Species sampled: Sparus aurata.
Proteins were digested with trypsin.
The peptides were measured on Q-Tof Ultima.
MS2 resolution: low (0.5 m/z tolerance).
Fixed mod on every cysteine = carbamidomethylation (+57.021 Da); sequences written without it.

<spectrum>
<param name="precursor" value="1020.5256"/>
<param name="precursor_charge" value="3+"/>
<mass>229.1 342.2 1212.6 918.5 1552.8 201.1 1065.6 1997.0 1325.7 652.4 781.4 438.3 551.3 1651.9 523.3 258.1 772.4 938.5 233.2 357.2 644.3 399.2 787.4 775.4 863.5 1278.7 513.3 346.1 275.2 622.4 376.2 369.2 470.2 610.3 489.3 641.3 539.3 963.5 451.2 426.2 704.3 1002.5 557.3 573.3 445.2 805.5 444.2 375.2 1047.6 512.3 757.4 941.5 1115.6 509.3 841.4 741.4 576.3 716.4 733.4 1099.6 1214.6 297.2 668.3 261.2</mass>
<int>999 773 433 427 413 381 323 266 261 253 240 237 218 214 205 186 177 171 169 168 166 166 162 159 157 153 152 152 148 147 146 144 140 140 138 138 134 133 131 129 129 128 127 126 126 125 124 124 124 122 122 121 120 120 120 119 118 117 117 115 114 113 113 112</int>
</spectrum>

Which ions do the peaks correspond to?
y2 at 275.2; y3 at 438.3; y4 at 551.3; y5 at 652.4; y6 at 781.4; y7 at 918.5; y8 at 1065.6; y9 at 1212.6; y10 at 1325.7; y13 at 1552.8; y14 at 1651.9; y16++ at 963.5; y17 at 1997.0; y19+++ at 733.4; b2 at 229.1; b3 at 342.2; b4 at 489.3; b5 at 576.3; b8 at 863.5; y2-NH3 at 258.1; y8-H2O at 1047.6; a2 at 201.1

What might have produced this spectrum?
DILFSTDASIANCVGGIIFFHETLYQK
Posterior probability: 99%

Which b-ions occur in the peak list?
b2, b3, b4, b5 and b8.